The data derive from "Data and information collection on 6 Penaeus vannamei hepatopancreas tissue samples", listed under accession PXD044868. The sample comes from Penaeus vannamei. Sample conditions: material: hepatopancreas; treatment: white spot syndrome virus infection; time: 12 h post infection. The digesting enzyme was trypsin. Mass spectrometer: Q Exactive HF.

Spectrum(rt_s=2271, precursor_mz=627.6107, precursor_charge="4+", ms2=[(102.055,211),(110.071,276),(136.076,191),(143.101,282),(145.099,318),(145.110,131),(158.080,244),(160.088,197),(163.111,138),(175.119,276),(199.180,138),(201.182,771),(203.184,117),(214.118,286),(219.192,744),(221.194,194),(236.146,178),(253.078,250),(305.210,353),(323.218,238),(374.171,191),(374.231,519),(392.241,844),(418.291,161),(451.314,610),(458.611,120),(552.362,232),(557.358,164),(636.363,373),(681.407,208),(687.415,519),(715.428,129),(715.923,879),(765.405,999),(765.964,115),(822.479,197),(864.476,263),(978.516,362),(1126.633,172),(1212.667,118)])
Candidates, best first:
1. [+304.2054]-SPFEVNVGPYK[+304.2054]ETK[+304.2054] | 99%
Elemental formula: C94[13C]21H183N26[15N]3O32
Backbone bonds with an ion: 11 of 13
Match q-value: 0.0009
Taxon: Penaeus vannamei
Observed mass: 2506.414 Da
Order not fixed by the main ion series: P2-F3, P9-Y10
Annotation: 451.314 y1+; 552.362 y2+; 681.407 y3+; 557.358 y4++; 687.415 y6++; 458.611 y6+++; 715.923 y7++; 822.479 y9++; 392.241 b1+; 636.363 b3+; 765.405 b4+; 864.476 b5+; 978.516 b6+; 214.118 VN internal; 374.171 PFE internal; 102.055 Imm-E; 136.076 Imm-Y; 305.210 whole tag